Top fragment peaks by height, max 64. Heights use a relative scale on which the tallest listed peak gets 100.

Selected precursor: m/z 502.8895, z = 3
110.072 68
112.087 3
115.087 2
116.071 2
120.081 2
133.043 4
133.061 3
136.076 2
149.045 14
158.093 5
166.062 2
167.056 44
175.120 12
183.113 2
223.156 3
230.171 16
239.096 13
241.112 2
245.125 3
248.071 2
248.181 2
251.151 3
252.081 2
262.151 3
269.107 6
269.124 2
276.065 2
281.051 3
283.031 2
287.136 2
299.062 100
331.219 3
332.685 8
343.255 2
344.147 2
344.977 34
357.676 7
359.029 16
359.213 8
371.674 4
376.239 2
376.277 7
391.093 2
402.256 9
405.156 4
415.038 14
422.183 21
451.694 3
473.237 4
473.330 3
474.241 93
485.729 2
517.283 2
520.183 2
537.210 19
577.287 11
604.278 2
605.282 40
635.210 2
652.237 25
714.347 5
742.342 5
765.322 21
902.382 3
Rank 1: [TMT6plex]-EDMHLDDC[Carbamidomethyl]SR
P(correct): 0.99
Mods: a TMT 6/10/11-plex tag on the N-terminus and carbamidomethylation on C8; Molecular formula: C56[13C]4H96N17[15N]O23S2; Organism: Mus musculus
Matched peaks:
175.120	y1
262.151	y2
422.183	y3
537.210	y4
269.107	y4^2+
652.237	y5
765.322	y6
902.382	y7
451.694	y7^2+
359.213	b1
474.241	b2
605.282	b3
742.342	b4
371.674	b4^2+
485.729	b6^2+
158.093	y1-NH3
245.125	y2-NH3
405.156	y3-NH3
520.183	y4-NH3
635.210	y5-NH3
331.219	a1
577.287	a3
714.347	a4
223.156	int(HL-CO)
248.071	int(C[Carbamidomethyl]S)
251.151	int(HL)
276.065	int(DC[Carbamidomethyl])
344.147	int(LDD)
391.093	int(DDC[Carbamidomethyl])
110.072	imm. H
112.087	imm. R-NH3
133.043	imm. C(cam)
230.171	whole tag

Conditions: The sample material stems from Mus musculus. Sample details: strain: C57BL/6J; material: pancreatic islets.